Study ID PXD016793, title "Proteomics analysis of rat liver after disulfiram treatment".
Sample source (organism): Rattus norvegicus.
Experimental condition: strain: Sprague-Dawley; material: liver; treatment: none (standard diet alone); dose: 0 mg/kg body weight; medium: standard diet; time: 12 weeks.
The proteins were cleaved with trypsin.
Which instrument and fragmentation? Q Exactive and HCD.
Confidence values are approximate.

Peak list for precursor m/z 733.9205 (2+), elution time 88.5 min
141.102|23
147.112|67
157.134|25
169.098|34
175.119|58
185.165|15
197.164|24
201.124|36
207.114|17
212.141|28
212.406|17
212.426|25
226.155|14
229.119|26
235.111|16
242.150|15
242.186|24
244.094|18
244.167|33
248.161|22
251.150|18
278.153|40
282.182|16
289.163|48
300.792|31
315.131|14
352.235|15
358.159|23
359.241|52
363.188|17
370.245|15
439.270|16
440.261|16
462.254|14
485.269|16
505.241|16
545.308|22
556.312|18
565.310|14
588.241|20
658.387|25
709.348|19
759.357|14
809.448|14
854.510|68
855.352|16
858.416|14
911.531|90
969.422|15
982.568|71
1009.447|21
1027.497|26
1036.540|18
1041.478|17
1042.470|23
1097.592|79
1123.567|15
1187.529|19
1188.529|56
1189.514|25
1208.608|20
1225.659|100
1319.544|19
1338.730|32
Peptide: KIQDAGPVLADALR
Match confidence: high, 99%
Close rivals: -
Modified residues: none
Chemical formula: C64H111N19O20
Calculated monoisotopic mass: 1465.8253 Da
Bond coverage: 10 of 13
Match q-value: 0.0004
Observed mass: 1465.826 Da
Stretches of unproven order: P7-V8, A10-D11, A12-L13
What each peak is:
141.102|23 <n/a>
147.112|67 <n/a>
157.134|25 <n/a>
169.098|34 <n/a>
175.119|58 <y(1)>
185.165|15 <n/a>
197.164|24 <n/a>
201.124|36 <n/a>
207.114|17 <n/a>
212.141|28 <n/a>
212.406|17 <n/a>
212.426|25 <n/a>
226.155|14 <n/a>
229.119|26 <n/a>
235.111|16 <n/a>
242.150|15 <int IQ>
242.186|24 <b(2)>
244.094|18 <int QD>
244.167|33 <n/a>
248.161|22 <n/a>
251.150|18 <n/a>
278.153|40 <n/a>
282.182|16 <n/a>
289.163|48 <n/a>
300.792|31 <n/a>
315.131|14 <int QDA>
352.235|15 <b(3)-H2O>
358.159|23 <n/a>
359.241|52 <y(3)>
363.188|17 <n/a>
370.245|15 <b(3)>
439.270|16 <n/a>
440.261|16 <n/a>
462.254|14 <n/a>
485.269|16 <b(4)>
505.241|16 <n/a>
545.308|22 <y(5)>
556.312|18 <b(5)>
565.310|14 <n/a>
588.241|20 <n/a>
658.387|25 <y(6)>
709.348|19 <n/a>
759.357|14 <n/a>
809.448|14 <b(8)>
854.510|68 <y(8)>
855.352|16 <n/a>
858.416|14 <n/a>
911.531|90 <y(9)>
969.422|15 <n/a>
982.568|71 <y(10)>
1009.447|21 <n/a>
1027.497|26 <n/a>
1036.540|18 <n/a>
1041.478|17 <n/a>
1042.470|23 <n/a>
1097.592|79 <y(11)>
1123.567|15 <n/a>
1187.529|19 <n/a>
1188.529|56 <n/a>
1189.514|25 <n/a>
1208.608|20 <n/a>
1225.659|100 <y(12)>
1319.544|19 <n/a>
1338.730|32 <y(13)>